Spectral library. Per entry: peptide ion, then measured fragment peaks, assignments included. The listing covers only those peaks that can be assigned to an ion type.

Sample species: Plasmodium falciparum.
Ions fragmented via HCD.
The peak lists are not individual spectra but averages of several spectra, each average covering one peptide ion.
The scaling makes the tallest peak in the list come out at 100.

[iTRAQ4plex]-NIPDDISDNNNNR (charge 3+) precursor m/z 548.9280
145.109 21 intact tag
158.093 5 y(1)-17
173.129 4 internal-IS-28
175.119 20 y(1)
183.113 4 internal-IS-18
185.056 7 internal-SD-18
201.124 8 internal-IS
202.083 4 internal-DN-28
203.067 6 internal-SD
213.087 6 internal-PD
229.094 11 internal-NN
230.078 9 internal-DN
231.158 4 a(1)
259.153 46 b(1)
272.137 6 y(2)-17
289.163 8 y(2)
328.115 22 internal-PDD
344.243 13 a(2)
372.238 72 b(2)
386.179 7 y(3)-17
403.206 12 y(3)
441.199 6 internal-IPDD
500.222 5 y(4)-17
517.247 15 y(4)
584.319 18 b(4)
614.265 11 y(5)-17
631.293 40 y(5)
699.346 100 b(5)
729.292 10 y(6)-17
746.320 27 y(6)
812.432 6 b(6)
815.343 7 y(7)-18
816.326 16 y(7)-17
833.353 55 y(7)
How sure: 0.99

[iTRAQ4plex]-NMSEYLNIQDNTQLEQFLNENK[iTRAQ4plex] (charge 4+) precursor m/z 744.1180
136.076 98 imm Y
145.108 28 intact tag
215.139 18 internal-LE-28
228.134 33 internal-LN
243.134 15 internal-LE
244.093 19 internal-QD
291.215 79 y(1)
405.259 51 y(2)
516.289 17 y(3)-18
534.302 41 y(3)
606.268 62 b(4)
631.323 14 y(4)-17
648.345 77 y(4)
761.429 45 y(5)
769.331 100 b(5)
882.416 44 b(6)
996.460 59 b(7)
1019.536 14 y(7)-17
1036.559 13 y(7)
1109.543 21 b(8)
How sure: 0.99

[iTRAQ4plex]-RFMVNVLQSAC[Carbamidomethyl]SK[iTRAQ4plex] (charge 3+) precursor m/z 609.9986
145.109 16 intact tag
290.163 6 b(3)(2+)
291.215 70 y(1)
339.697 11 b(4)(2+)
360.237 5 y(2)-18
378.247 67 y(2)
388.206 7 b(5)-17(2+)
396.719 94 b(5)(2+)
403.701 12 y(6)-18(2+)
446.253 26 b(6)(2+)
502.794 8 b(7)(2+)
520.266 5 y(3)-18
521.251 8 y(3)-17
538.277 78 y(3)
551.324 5 a(3)
562.293 7 b(3)-17
566.824 16 b(8)(2+)
579.318 17 b(3)
601.334 11 b(9)-18(2+)
650.391 11 a(4)
661.364 5 b(4)-17
678.388 23 b(4)
696.346 100 y(5)
764.437 6 a(5)
775.404 7 b(5)-17
792.430 94 b(5)
806.392 11 y(6)-18
807.378 38 y(6)-17
824.405 29 y(6)
863.504 38 a(6)
891.499 53 b(6)
937.490 8 y(7)
976.589 9 a(7)
1004.584 20 b(7)
How sure: 0.99